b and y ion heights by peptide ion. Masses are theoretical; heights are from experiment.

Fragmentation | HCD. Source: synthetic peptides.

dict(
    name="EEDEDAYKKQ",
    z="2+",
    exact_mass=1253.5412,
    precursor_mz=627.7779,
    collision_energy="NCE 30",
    masses=np.array([147.076, 259.092, 275.171, 403.266, 441.222, 498.735, 563.257, 566.330, 637.367, 752.394, 996.463]),
    heights=np.array([100, 58, 100, 79, 67, 85, 82, 97, 97, 82, 97]),
    ann=["y1", "b2", "y2", "y3", "y7 2+", "y8 2+", "y9 2+", "y4", "y5", "y6", "y8"]
)

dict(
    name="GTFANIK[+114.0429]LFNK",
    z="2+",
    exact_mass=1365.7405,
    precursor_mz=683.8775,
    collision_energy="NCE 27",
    masses=np.array([147.113, 159.076, 261.156, 306.145, 377.182, 408.224, 491.225, 521.308, 531.309, 604.309, 604.843, 655.367, 763.446, 846.447, 876.530, 959.531, 990.573, 1061.610, 1106.599, 1208.679]),
    heights=np.array([34, 8, 40, 22, 15, 40, 8, 48, 23, 15, 38, 17, 97, 10, 40, 10, 100, 64, 12, 13]),
    ann=["y1", "b2", "y2", "b3", "b4", "y3", "b5", "y4", "y8 2+", "b6", "y9 2+", "y10 2+", "y5", "b7", "y6", "b8", "y7", "y8", "b9", "y9"]
)

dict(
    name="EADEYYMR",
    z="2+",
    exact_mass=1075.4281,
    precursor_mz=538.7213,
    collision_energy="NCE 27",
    masses=np.array([175.119, 201.087, 306.159, 316.114, 316.647, 445.157, 469.223, 632.286, 761.329, 876.356, 947.393]),
    heights=np.array([22, 10, 45, 4, 3, 2, 99, 100, 33, 62, 9]),
    ann=["y1", "b2", "y2", "b3", "y4 2+", "b4", "y3", "y4", "y5", "y6", "y7"]
)

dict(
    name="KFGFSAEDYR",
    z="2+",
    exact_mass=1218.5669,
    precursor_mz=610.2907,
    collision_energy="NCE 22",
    masses=np.array([175.119, 276.171, 338.182, 453.209, 480.261, 546.243, 567.293, 582.252, 653.289, 740.321, 767.372, 882.399, 887.389, 944.411, 1091.479]),
    heights=np.array([1, 7, 100, 3, 3, 3, 2, 1, 3, 7, 1, 68, 3, 19, 25]),
    ann=["y1", "b2", "y2", "y3", "b4", "y9 2+", "b5", "y4", "y5", "y6", "b7", "b8", "y7", "y8", "y9"]
)

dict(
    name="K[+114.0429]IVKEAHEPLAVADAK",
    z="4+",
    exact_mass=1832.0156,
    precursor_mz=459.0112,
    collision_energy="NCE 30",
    masses=np.array([147.113, 202.611, 218.150, 252.145, 287.663, 307.515, 333.177, 350.529, 350.857, 356.229, 382.880, 392.240, 392.732, 404.214, 455.298, 460.249, 460.769, 493.272, 503.282, 525.291, 525.783, 561.301, 573.817, 574.320, 625.822, 630.359, 665.878, 687.404, 689.870, 712.435, 715.412, 739.404, 783.472, 784.456, 795.946, 808.444, 913.499, 920.531, 1049.574, 1050.558, 1121.595]),
    heights=np.array([30, 3, 100, 12, 2, 2, 28, 5, 4, 9, 13, 29, 31, 100, 7, 3, 16, 3, 57, 44, 23, 5, 41, 100, 3, 37, 46, 22, 13, 2, 5, 12, 4, 49, 5, 2, 4, 4, 8, 6, 1]),
    ann=["y1", "y4 2+", "y2", "y5 2+", "y6 2+", "b7 3+", "y3", "b8 3+", "y10 3+", "b2", "b9 3+", "b6 2+", "y8 2+", "y4", "b3", "y13 3+", "b7 2+", "y14 3+", "y5", "b8 2+", "y10 2+", "y11 2+", "b9 2+", "y6", "y12 2+", "b10 2+", "b11 2+", "y7", "y13 2+", "b5", "b12 2+", "y14 2+", "b6", "y8", "y15 2+", "b14 2+", "y9", "b7", "b8", "y10", "y11"]
)

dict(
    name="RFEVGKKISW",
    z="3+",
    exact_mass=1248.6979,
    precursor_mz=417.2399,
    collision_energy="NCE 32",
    masses=np.array([205.097, 292.129, 304.177, 359.716, 409.250, 423.253, 433.219, 479.795, 523.311, 533.308, 589.309, 661.403, 717.404, 718.425, 845.499]),
    heights=np.array([59, 26, 31, 7, 6, 29, 100, 25, 26, 14, 19, 6, 37, 27, 10]),
    ann=["y1", "y2", "b2", "y6 2+", "y7 2+", "b7 2+", "b3", "b8 2+", "b9 2+", "y4", "b5", "y5", "b6", "y6", "b7"]
)

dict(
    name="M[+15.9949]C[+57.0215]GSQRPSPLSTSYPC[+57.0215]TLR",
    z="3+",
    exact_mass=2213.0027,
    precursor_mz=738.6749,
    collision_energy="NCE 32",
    masses=np.array([175.119, 308.073, 323.671, 417.173, 460.689, 549.281, 565.758, 646.334, 736.286, 809.397, 817.920, 896.429, 920.371, 925.465, 953.976, 997.477, 1033.991, 1084.509, 1130.508, 1478.731]),
    heights=np.array([24, 17, 24, 7, 9, 11, 11, 100, 7, 38, 7, 42, 13, 14, 45, 28, 22, 47, 7, 8]),
    ann=["y1", "b2", "y5 2+", "b7 2+", "b8 2+", "y4", "b10 2+", "y5", "b6", "y6", "y14 2+", "y7", "b8", "y16 2+", "y17 2+", "y8", "y18 2+", "y9", "b10", "y13"]
)

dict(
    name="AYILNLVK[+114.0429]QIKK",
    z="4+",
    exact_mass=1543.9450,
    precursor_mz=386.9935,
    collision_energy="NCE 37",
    masses=np.array([147.113, 235.108, 275.208, 348.192, 379.748, 388.292, 429.282, 485.824, 516.350, 758.488, 857.557, 970.641, 1084.684]),
    heights=np.array([48, 100, 45, 35, 12, 21, 17, 10, 24, 72, 40, 11, 10]),
    ann=["y1", "b2", "y2", "b3", "y5 2+", "y3", "y6 2+", "y7 2+", "y4", "y5", "y6", "y7", "y8"]
)

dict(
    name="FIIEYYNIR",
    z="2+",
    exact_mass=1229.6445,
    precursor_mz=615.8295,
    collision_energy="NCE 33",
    masses=np.array([175.119, 261.160, 288.203, 374.244, 402.246, 503.286, 565.309, 728.373, 857.415, 970.499, 1056.540, 1083.583]),
    heights=np.array([21, 53, 3, 6, 8, 2, 20, 58, 66, 100, 1, 5]),
    ann=["y1", "b2", "y2", "b3", "y3", "b4", "y4", "y5", "y6", "y7", "b8", "y8"]
)

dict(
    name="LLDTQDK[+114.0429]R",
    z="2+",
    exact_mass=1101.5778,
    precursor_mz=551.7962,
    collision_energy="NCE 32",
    masses=np.array([175.119, 227.175, 342.202, 381.199, 417.257, 438.712, 443.250, 495.254, 532.284, 660.342, 686.336, 761.390, 876.417, 989.501]),
    heights=np.array([5, 17, 9, 4, 23, 5, 2, 7, 12, 15, 1, 31, 100, 16]),
    ann=["y1", "b2", "b3", "y5 2+", "y2", "y6 2+", "b4", "y7 2+", "y3", "y4", "b6", "y5", "y6", "y7"]
)

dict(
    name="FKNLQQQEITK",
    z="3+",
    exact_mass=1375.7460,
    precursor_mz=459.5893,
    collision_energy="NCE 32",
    masses=np.array([147.113, 248.160, 252.152, 276.171, 316.182, 361.245, 380.211, 390.214, 490.287, 503.298, 615.346, 618.346, 631.356, 746.404, 759.415, 874.463, 987.547, 1016.516, 1101.590]),
    heights=np.array([45, 100, 6, 47, 22, 46, 9, 53, 57, 26, 29, 49, 19, 40, 7, 8, 3, 3, 4]),
    ann=["y1", "y2", "b4 2+", "b2", "b5 2+", "y3", "b6 2+", "b3", "y4", "b4", "y10 2+", "y5", "b5", "y6", "b6", "y7", "y8", "b8", "y9"]
)

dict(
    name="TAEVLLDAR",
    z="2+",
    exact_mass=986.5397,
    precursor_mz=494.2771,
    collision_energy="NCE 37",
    masses=np.array([173.092, 175.119, 246.156, 294.179, 302.135, 361.183, 401.203, 474.267, 587.351, 686.420, 815.462, 886.499]),
    heights=np.array([100, 26, 97, 2, 49, 29, 5, 52, 89, 54, 54, 7]),
    ann=["b2", "y1", "y2", "y5 2+", "b3", "y3", "b4", "y4", "y5", "y6", "y7", "y8"]
)

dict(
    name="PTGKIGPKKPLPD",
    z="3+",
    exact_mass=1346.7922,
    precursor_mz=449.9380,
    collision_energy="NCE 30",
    masses=np.array([134.045, 199.108, 231.098, 344.182, 384.224, 390.242, 397.742, 426.253, 441.234, 454.290, 482.795, 497.308, 502.816, 546.842, 554.330, 559.358, 569.329, 575.353, 625.877, 794.477, 851.499, 907.572, 964.583]),
    heights=np.array([4, 7, 100, 2, 5, 1, 3, 3, 3, 6, 4, 4, 3, 3, 3, 31, 2, 22, 57, 4, 8, 2, 3]),
    ann=["y1", "b2", "y2", "y3", "b4", "b8 2+", "y7 2+", "y8 2+", "y4", "b9 2+", "y9 2+", "b5", "b10 2+", "y10 2+", "b6", "b11 2+", "y5", "y11 2+", "y12 2+", "y7", "y8", "b9", "y9"]
)